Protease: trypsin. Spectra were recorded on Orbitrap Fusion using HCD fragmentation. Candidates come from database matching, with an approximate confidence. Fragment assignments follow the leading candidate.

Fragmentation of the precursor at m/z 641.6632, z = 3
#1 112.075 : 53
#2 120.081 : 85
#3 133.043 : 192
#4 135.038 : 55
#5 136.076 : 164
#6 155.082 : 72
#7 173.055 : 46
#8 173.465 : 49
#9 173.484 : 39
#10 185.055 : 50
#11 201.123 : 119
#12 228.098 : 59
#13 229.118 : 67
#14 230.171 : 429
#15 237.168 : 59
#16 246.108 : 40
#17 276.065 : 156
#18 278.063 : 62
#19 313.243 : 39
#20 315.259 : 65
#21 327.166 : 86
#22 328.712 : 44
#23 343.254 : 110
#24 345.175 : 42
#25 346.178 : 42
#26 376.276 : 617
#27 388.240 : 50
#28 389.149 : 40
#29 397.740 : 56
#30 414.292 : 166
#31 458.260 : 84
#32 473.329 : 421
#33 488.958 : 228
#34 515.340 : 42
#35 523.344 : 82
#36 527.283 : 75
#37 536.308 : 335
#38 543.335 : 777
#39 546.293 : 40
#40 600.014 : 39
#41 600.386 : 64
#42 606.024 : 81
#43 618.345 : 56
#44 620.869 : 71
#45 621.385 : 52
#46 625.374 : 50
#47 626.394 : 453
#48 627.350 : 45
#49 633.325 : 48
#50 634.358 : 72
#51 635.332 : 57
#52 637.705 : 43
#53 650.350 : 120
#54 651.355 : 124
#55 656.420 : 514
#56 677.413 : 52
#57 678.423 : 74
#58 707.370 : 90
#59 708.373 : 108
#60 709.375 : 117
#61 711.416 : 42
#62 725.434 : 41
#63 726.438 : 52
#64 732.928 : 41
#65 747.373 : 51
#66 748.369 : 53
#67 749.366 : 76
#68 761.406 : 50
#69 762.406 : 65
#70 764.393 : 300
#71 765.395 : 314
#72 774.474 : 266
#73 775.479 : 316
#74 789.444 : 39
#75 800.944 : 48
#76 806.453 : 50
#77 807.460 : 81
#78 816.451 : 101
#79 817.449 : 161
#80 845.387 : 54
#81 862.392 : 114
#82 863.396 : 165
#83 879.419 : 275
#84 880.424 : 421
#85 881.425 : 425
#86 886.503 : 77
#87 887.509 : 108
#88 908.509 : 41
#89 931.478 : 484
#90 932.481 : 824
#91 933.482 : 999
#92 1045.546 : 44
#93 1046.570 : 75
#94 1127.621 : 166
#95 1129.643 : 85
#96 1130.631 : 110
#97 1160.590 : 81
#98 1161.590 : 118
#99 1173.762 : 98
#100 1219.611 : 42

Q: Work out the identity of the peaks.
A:
376.276 y(1) +K(tmt)
536.308 y(2) +C(cam)
650.350 y(3) +N
707.370 y(4) +G
764.393 y(5) +G
879.419 y(6) +D
343.254 b(1) +(tmt)-L
414.292 b(2) +A
543.335 b(3) +E
656.420 b(4) +L
816.451 b(5) +C(cam)
931.478 b(6) +D
633.325 y(3)-NH3
747.373 y(5)-NH3
862.392 y(6)-NH3
315.259 a(1)
515.340 a(3)
389.149 internal-LC(cam)D
133.043 imm(C(cam))
230.171 whole tag

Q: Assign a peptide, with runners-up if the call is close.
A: (tmt)-LAELC(cam)DIDGGNC(cam)K(tmt)
Confidence: high

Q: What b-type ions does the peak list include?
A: b1, b2, b3, b4, b5 and b6.

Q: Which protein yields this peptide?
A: Pherophorin domain-containing protein (CHLRE_10g451752v5, A0A2K3DB82), residues 172 to 184.

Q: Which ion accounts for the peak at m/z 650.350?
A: Ion: y(3). m/z: 650.350. Corresponds to the last 3 residues (NCK), charge 1+.